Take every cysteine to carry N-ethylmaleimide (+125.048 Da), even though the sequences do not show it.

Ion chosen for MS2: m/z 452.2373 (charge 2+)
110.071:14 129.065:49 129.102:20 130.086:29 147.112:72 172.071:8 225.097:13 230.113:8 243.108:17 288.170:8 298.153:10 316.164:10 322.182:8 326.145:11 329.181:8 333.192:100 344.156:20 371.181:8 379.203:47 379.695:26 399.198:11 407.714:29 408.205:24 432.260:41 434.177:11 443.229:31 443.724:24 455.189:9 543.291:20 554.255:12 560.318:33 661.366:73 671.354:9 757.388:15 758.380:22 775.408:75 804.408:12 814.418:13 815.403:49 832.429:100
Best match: AGNTQVWK
Posterior probability: 0.99
Mods: none | Share of listed intensity explained: 91% | Cleavages seen: 7 of 7 | Measured neutral mass: 902.460 Da | Order not shown by the fragments: none
Fragment matches:
129.065 b2
129.102 y1-H2O
130.086 y1-NH3
147.112 y1
172.071 internal-GN
225.097 b3-H2O
230.113 internal-TQ
243.108 b3
316.164 y2-NH3
322.182 y5-H2O++
326.145 b4-H2O
329.181 internal-TQV
333.192 y2
344.156 b4
379.203 y6-H2O++
379.695 y6-NH3++
407.714 y7-H2O++
408.205 y7-NH3++
432.260 y3
443.229 precursor-H2O++
443.724 precursor-NH3++
455.189 b5-NH3
543.291 y4-NH3
554.255 b6-NH3
560.318 y4
661.366 y5
758.380 y6-NH3
775.408 y6
814.418 y7-H2O
815.403 y7-NH3
832.429 y7

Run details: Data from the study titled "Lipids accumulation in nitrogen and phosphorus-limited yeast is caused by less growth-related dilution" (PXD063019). The study covers Yarrowia lipolytica and Rhodotorula toruloides. Recorded for this sample: strain: IFO0880; material: cells; method: label-free data-dependent acquisition, Orbitrap Fusion Lumos. Proteins were subjected to digestion with trypsin. Fragmentation type: HCD.